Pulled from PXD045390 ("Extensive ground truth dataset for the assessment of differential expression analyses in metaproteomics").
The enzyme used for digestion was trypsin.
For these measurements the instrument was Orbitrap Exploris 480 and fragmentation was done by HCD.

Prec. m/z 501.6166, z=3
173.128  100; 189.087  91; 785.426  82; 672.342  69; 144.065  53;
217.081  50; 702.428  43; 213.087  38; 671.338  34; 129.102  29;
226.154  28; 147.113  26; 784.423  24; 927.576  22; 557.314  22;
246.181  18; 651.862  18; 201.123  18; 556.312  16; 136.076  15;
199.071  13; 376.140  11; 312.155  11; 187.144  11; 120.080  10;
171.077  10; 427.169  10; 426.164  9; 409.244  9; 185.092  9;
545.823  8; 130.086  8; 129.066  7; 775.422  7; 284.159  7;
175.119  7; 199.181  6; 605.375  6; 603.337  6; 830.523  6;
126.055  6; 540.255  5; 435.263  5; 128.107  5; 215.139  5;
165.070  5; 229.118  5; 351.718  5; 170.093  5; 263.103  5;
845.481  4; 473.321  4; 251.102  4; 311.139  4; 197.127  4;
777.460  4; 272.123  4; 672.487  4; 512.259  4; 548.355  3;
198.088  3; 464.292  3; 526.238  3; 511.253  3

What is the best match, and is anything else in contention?
SIPDYPKPGIIFR
Reliability: 99%

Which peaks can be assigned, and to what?
120.080 -> imm F, 136.076 -> imm Y, 173.128 -> a2, 175.119 -> y1, 201.123 -> b2, 351.718 -> y6++, 464.292 -> y8++, 545.823 -> y9++, 548.355 -> y4, 603.337 -> y10++, 605.375 -> y5, 651.862 -> y11++, 702.428 -> y6, 830.523 -> y7, 927.576 -> y8
Probably mixed in: DTLDFYVK [z=2] - 147.113 -> y1, 217.081 -> b2, 246.181 -> y2, 409.244 -> y3, 556.312 -> y4, 671.338 -> y5, 784.423 -> y6